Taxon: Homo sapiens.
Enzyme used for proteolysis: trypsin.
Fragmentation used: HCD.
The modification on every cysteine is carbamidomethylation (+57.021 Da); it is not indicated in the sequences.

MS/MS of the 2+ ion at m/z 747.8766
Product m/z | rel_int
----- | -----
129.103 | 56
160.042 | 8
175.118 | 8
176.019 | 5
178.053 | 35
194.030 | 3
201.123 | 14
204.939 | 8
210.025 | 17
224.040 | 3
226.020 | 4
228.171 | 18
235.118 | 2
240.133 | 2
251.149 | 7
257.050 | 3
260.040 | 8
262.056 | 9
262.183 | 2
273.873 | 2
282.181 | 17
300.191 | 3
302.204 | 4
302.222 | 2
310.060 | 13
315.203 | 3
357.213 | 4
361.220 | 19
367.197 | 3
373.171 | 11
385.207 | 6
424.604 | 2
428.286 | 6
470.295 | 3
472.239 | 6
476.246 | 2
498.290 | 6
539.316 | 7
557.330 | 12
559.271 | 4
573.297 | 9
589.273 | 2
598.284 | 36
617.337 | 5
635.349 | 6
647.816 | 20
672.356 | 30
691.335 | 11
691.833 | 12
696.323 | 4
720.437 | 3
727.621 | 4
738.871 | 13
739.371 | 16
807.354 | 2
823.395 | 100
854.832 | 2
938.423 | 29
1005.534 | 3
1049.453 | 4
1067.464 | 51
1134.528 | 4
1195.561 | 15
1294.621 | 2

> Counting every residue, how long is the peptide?
Number of residues: 13.

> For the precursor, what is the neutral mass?
Computed: 1493.739 Da. Method: (m/z − 1.00728) × 2.

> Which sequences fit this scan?
LSVKEDPSYDSVR (confidence 99%)

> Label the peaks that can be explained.
mz,ion
175.118,y(1)+
201.123,b(2)+
228.171,internal VK
282.181,b(3)-H2O+
300.191,b(3)+
315.203,internal SVK
357.213,internal VKE
361.220,y(3)+
373.171,internal KED
385.207,b(7)++
428.286,b(4)+
472.239,internal VKED
476.246,y(4)+
539.316,b(5)-H2O+
557.330,b(5)+
589.273,y(10)-H2O++
598.284,y(10)++
647.816,y(11)++
672.356,b(6)+
691.335,y(12)++
691.833,y(12)++ iso1
738.871,precursor-H2O++
739.371,precursor-H2O++ iso1
823.395,y(7)+
938.423,y(8)+
1049.453,y(9)-H2O+
1067.464,y(9)+
1134.528,b(10)+
1195.561,y(10)+
1294.621,y(11)+

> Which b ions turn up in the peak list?
b2, b3, b4, b5, b6, b7 and b10.

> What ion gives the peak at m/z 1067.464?
m/z 1067.464: y(9)+, the last 9 residues (EDPSYDSVR), charge 1+.

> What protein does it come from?
Friend leukemia integration 1 transcription factor (FLI1, Q01543), residues 214 to 226.

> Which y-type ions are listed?
y1, y3, y4, y7, y8, y9, y10, y11 and y12.